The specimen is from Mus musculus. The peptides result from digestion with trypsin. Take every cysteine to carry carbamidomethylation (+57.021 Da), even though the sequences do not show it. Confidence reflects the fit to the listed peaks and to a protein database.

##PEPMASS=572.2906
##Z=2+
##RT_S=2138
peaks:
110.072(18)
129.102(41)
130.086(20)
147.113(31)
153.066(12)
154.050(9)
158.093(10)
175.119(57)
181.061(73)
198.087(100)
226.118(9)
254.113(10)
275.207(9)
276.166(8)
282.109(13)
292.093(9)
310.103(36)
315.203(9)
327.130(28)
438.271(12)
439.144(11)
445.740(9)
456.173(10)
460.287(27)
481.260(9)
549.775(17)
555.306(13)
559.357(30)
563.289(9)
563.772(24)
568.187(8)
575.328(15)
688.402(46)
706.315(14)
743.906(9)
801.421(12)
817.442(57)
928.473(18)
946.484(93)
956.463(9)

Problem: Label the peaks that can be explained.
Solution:
- y1, 147.113
- y2, 275.207
- y3, 438.271
- y4, 575.328
- y7²⁺, 445.740
- y8²⁺, 481.260
- b3, 254.113
- b5, 456.173
- b7, 706.315
- y1-H2O, 129.102
- y1-NH3, 130.086
- b5-NH3, 439.144
- a3, 226.118
- precursor-H2O²⁺, 563.289
- H immonium, 110.072

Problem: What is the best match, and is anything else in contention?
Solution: [Gln->pyro-Glu]-QAASDIHYKK (high)

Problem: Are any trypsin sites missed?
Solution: It contains 1, located after K9.

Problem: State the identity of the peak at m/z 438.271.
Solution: The peak at m/z 438.271 comes from y3, that is, the last 3 residues (YKK), charge 1+.